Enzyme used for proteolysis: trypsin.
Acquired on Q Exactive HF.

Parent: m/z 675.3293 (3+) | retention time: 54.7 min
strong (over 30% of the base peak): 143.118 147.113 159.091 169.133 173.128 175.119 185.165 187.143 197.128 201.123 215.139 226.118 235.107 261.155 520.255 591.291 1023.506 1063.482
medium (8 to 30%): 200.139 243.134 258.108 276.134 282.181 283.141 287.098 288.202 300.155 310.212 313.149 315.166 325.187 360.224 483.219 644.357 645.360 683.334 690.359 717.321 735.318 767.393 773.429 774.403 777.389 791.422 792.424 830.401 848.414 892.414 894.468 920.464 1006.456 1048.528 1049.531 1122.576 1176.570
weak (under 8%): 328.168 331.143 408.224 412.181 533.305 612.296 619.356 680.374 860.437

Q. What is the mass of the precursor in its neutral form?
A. By the relation M = (m/z − 1.00728) × 3, M is 2022.966 Da.

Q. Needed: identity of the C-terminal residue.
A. K, that is, lysine.

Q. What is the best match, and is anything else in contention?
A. ATAEGAFSLIGGGDSVAC[Carbamidomethyl]VNK [confident]

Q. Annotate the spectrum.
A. 147.113 = y1 +K; 261.155 = y2 +N; 360.224 = y3 +V; 520.255 = y4 +C[Carbamidomethyl]; 591.291 = y5 +A; 690.359 = y6 +V; 777.389 = y7 +S; 892.414 = y8 +D; 1006.456 = y10 +GG; 1063.482 = y11 +G; 1176.570 = y12 +I; 848.414 = b9; 226.118 = b3-H2O; 412.181 = b5-H2O; 483.219 = b6-H2O; 717.321 = b8-H2O; 830.401 = b9-H2O; 258.108 = AEG internal; 276.134 = GAF internal; 287.098 = GGGD internal; 331.143 = VAC[Carbamidomethyl] internal

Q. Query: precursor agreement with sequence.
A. By calculation the m/z is 675.3300, which means an error of -1.0 ppm.